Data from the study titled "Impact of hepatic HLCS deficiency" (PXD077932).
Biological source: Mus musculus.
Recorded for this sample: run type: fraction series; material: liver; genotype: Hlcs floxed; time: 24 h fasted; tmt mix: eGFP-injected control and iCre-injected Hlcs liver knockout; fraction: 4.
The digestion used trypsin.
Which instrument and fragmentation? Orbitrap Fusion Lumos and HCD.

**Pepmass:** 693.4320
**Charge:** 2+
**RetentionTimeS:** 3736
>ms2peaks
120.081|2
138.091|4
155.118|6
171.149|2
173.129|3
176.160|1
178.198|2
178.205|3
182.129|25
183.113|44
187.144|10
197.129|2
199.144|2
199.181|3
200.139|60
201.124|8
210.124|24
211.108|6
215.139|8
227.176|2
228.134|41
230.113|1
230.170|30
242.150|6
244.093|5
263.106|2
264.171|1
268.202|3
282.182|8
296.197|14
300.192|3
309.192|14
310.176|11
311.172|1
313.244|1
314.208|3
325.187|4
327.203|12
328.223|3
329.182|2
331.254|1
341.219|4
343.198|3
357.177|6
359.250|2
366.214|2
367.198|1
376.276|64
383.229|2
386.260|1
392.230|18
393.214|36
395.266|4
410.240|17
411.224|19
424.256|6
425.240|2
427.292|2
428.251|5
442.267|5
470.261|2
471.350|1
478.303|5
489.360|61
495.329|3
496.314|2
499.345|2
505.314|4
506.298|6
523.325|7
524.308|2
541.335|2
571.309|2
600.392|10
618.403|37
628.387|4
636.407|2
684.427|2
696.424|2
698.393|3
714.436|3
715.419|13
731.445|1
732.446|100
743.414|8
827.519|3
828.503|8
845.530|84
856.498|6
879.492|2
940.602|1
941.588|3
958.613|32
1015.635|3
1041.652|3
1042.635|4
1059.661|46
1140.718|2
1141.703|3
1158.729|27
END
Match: QVVTLLNELK(tmt) 99%
Mass error: +0.1 ppm; Matched intensity: 82%; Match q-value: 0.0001; Precursor neutral mass: 1384.849 Da; Residues whose order the peaks leave open: Q1-V2
Ions assigned: 171.149 [internal-VV-CO], 173.129 [internal-VT-CO], 183.113 [internal-VT-H2O], 187.144 [internal-TL-CO], 197.129 [internal-TL-H2O], 199.144 [internal-VV], 199.181 [internal-LL-CO], 200.139 [a(2)+], 201.124 [internal-VT], 210.124 [b(2)-H2O+], 211.108 [b(2)-NH3+], 215.139 [internal-TL], 227.176 [internal-LL], 228.134 [b(2)+], 230.170 [tag ion], 244.093 [internal-NE], 282.182 [internal-VVT-H2O], 296.197 [internal-VTL-H2O], 300.192 [internal-VVT], 309.192 [b(3)-H2O+], 310.176 [b(3)-NH3+], 314.208 [internal-VTL], 327.203 [b(3)+], 328.223 [internal-TLL], 341.219 [internal-LLN], 357.177 [internal-LNE], 359.250 [y(1)-NH3+], 376.276 [y(1)+], 410.240 [b(4)-H2O+], 411.224 [b(4)-NH3+], 427.292 [internal-VTLL], 428.251 [b(4)+], 442.267 [internal-TLLN], 470.261 [internal-LLNE], 471.350 [y(2)-H2O+], 489.360 [y(2)+], 523.325 [b(5)-H2O+], 524.308 [b(5)-NH3+], 541.335 [b(5)+], 600.392 [y(3)-H2O+], 618.403 [y(3)+], 636.407 [b(6)-H2O+], 684.427 [precursor-H2O++], 714.436 [y(4)-H2O+], 715.419 [y(4)-NH3+], 732.446 [y(4)+], 827.519 [y(5)-H2O+], 828.503 [y(5)-NH3+], 845.530 [y(5)+], 879.492 [b(8)-H2O+], 940.602 [y(6)-H2O+], 941.588 [y(6)-NH3+], 958.613 [y(6)+], 1041.652 [y(7)-H2O+], 1042.635 [y(7)-NH3+], 1059.661 [y(7)+], 1140.718 [y(8)-H2O+], 1141.703 [y(8)-NH3+], 1158.729 [y(8)+]